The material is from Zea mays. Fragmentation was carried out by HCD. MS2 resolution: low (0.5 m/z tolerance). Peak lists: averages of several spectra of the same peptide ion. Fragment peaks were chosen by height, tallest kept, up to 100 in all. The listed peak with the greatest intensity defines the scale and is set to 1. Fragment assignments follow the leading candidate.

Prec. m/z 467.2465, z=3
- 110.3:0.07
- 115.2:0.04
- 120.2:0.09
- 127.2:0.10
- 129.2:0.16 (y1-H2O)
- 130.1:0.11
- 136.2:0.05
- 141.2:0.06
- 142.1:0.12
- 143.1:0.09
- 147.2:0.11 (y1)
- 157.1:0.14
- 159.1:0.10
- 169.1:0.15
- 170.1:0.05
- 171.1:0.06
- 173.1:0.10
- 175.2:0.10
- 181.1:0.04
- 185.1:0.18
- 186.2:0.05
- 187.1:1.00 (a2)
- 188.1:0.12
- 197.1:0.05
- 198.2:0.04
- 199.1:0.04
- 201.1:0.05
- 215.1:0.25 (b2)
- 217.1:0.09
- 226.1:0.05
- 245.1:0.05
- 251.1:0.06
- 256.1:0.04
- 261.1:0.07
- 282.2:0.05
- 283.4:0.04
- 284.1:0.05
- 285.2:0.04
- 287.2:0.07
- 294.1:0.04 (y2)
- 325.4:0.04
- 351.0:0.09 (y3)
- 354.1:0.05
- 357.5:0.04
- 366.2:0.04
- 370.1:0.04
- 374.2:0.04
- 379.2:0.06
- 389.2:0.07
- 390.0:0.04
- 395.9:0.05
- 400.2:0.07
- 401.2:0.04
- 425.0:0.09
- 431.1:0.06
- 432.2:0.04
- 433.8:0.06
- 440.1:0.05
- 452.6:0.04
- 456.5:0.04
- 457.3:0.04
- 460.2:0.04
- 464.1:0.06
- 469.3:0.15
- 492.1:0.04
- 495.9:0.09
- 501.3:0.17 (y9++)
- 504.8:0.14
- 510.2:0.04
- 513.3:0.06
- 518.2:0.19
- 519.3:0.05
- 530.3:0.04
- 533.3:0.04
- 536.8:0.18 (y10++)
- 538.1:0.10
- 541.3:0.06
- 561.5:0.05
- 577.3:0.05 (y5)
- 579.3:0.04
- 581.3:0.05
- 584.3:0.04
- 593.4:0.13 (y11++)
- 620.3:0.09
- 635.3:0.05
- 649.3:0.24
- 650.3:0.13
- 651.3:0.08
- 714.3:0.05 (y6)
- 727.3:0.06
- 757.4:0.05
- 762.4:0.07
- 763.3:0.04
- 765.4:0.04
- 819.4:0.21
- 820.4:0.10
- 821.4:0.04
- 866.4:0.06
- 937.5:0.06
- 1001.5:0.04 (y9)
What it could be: {"DVLAATDHLIGM[Oxidation]K": "99%"}
Modified residues: oxidation on M12
Elemental formula: C60H102N16O20S
Matched intensity: 27%
Bond coverage: 8 of 12
From protein: DNA-directed RNA polymerase subunit beta (rpoB, P16023)